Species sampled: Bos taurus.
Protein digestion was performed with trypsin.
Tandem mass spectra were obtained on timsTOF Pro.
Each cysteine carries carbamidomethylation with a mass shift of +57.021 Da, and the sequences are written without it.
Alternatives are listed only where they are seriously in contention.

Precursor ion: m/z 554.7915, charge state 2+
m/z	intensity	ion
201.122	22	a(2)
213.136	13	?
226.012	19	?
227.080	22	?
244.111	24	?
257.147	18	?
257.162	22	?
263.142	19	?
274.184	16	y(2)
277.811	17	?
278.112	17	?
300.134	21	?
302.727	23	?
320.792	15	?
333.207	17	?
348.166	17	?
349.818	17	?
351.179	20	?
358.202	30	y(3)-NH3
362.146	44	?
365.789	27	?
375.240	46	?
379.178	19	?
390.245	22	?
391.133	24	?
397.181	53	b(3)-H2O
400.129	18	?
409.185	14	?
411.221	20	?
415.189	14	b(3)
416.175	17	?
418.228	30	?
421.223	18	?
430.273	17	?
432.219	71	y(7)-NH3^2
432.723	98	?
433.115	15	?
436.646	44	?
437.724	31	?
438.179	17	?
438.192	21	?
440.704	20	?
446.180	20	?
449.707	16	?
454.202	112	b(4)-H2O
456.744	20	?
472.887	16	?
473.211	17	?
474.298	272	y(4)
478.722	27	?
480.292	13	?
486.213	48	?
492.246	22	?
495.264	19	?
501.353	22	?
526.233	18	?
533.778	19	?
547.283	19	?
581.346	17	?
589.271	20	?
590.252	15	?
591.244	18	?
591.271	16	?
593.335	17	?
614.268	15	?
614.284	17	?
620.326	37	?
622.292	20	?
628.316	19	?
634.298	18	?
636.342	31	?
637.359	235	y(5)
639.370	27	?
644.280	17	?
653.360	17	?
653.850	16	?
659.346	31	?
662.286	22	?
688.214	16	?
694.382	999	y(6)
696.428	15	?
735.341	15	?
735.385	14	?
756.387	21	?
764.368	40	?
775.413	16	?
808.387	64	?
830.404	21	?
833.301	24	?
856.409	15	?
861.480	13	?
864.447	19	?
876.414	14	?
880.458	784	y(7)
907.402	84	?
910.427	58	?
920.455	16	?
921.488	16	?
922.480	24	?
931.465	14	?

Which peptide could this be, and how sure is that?
EVWGYVTVR
Assignment confidence: high, 99%

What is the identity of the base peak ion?
At m/z 694.382: y(6), corresponding to the last 6 residues (GYVTVR), charge 1+.